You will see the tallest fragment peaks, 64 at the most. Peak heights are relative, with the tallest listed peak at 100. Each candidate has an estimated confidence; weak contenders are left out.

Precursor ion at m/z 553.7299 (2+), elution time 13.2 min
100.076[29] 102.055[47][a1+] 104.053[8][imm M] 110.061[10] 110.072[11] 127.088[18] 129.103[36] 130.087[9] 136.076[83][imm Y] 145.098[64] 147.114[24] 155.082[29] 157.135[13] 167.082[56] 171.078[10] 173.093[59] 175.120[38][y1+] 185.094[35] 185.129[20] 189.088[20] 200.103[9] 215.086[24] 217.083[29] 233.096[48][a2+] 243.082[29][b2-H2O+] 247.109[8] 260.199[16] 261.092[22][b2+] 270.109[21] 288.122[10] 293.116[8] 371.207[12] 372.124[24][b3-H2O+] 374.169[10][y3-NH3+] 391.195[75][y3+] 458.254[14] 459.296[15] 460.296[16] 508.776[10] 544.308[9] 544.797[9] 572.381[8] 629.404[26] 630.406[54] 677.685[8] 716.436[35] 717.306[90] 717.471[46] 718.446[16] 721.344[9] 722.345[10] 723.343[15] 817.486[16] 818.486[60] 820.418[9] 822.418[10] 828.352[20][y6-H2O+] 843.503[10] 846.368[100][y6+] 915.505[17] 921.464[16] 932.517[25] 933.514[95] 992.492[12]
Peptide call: EMEYYSER
Confidence: uncertain, 60%
Measured neutral mass: 1105.445 Da

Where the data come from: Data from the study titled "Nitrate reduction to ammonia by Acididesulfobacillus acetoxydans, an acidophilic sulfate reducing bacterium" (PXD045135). The sample is from Acididesulfobacillus acetoxydans. Proteolysis: trypsin. Instrument: Orbitrap Exploris 480 (fragmentation by HCD).